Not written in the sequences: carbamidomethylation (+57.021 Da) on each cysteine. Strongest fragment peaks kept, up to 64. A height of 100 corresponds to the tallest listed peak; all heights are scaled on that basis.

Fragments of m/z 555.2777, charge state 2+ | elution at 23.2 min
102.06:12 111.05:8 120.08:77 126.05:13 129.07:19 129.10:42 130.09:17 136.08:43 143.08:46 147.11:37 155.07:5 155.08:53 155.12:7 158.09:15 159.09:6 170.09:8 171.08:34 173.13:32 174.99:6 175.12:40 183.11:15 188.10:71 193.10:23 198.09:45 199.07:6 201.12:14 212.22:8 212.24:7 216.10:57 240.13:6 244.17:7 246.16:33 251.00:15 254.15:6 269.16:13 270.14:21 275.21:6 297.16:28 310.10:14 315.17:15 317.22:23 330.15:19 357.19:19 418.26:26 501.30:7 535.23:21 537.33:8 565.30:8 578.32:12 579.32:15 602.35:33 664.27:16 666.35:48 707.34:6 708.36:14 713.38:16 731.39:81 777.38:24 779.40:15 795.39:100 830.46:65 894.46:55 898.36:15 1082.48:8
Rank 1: NTVETM(+15.99)TGLK (very high, 99%)
Calculated mass: 1108.5434 Da
Share of listed intensity explained: 50%
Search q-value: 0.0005
Protein match: Asp23/Gls24 family envelope stress response protein (CD630_12000, Q18B62)
Organism: Clostridioides difficile
Measured neutral mass: 1108.541 Da
Marked peaks:
y7	795.39
y7-64	731.39
a2	188.10
y8-64	830.46
b2	216.10
y8	894.46
y6	666.35
b2-18	198.09
y1-18	129.10
y1	147.11
y6-64	602.35
b3-18	297.16
y4	418.26
y7-18	777.38
y3	317.22
y1-17	130.09
b3	315.17
imm(E)	102.06
y5	565.30
b2-17	199.07

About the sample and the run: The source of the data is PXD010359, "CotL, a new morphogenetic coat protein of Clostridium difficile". The sample material stems from Clostridioides difficile 630. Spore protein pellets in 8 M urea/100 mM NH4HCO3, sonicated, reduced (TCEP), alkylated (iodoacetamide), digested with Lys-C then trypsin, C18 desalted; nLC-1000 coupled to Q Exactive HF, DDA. Recorded for this sample: strain: 630; material: spores; extract: total spore proteins, urea 8 M. Proteins were digested with trypsin. Instrument and fragmentation method: Q Exactive HF, HCD.